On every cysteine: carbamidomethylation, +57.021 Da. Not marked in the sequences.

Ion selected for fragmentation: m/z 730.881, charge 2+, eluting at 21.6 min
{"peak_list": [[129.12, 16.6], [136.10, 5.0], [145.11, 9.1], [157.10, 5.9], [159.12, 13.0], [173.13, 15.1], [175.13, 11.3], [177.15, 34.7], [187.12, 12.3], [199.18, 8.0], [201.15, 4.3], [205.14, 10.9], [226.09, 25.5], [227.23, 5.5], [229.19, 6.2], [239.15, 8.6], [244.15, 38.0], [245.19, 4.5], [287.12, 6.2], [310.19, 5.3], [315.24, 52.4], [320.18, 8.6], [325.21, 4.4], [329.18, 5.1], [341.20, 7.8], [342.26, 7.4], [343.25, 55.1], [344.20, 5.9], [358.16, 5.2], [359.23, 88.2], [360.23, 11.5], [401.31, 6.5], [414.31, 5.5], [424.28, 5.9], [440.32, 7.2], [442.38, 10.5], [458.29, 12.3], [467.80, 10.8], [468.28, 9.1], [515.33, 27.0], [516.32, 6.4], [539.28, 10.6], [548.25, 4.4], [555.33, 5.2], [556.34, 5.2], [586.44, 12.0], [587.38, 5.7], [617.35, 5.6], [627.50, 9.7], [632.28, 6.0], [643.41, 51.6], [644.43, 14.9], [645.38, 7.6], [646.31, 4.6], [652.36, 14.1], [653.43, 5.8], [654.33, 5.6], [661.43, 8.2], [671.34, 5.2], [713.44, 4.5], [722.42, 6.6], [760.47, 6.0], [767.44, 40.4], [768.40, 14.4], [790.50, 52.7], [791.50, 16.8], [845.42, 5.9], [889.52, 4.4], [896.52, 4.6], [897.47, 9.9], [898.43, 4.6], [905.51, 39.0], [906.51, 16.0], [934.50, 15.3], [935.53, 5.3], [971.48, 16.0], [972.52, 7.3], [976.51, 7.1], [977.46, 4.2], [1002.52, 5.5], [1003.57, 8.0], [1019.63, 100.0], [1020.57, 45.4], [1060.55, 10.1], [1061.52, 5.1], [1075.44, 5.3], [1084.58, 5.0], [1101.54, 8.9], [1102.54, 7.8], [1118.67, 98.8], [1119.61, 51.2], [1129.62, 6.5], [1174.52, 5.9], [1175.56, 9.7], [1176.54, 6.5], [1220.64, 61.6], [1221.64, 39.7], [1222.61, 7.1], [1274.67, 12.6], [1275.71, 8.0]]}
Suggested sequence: VSGVVNDFGAGVPSR
How sure: confident
Lower-ranked matches: none
Modifications: none
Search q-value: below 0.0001
Protein: Solute binding protein-like protein (Nmar_0618, A9A385)
Location: 338-352
Taxon: Nitrosopumilus maritimus
Residues whose order the peaks leave open: V1-S2, P13-S14
Peak identities: {"y1-H2O+": 157.10, "a2+": 159.12, "y1+": 175.13, "b2+": 187.12, "b3-H2O+": 226.09, "b3+": 244.15, "a4+": 315.24, "b4-H2O+": 325.21, "y3-H2O+": 341.20, "b4+": 343.25, "y3+": 359.23, "y3+ iso1": 360.23, "a5+": 414.31, "b5-H2O+": 424.28, "y4-H2O+": 440.32, "b5+": 442.38, "y4+": 458.29, "y5+": 515.33, "y5+ iso1": 516.32, "b6-NH3+": 539.28, "b6+": 556.34, "y6+": 586.44, "y6+ iso1": 587.38, "y7+": 643.41, "y7+ iso1": 644.43, "b7+": 671.34, "y8+": 790.50, "y8+ iso1": 791.50, "y9+": 905.51, "y9+ iso1": 906.51, "y10-NH3+": 1002.52, "b11+": 1003.57, "y10+": 1019.63, "y10+ iso1": 1020.57, "b12-H2O+": 1084.58, "y11-NH3+": 1101.54, "y11+": 1118.67, "y11+ iso1": 1119.61, "y13+": 1274.67, "y13+ iso1": 1275.71}

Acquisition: Sample from Nitrosopumilus maritimus SCM1. Sample details: strain: SCM1; material: whole cells; medium: trace metal clean medium with 1 mM ammonia. Protease used: trypsin. Which instrument? Orbitrap Fusion. Fragment masses are of low resolution, good to about 0.5 m/z.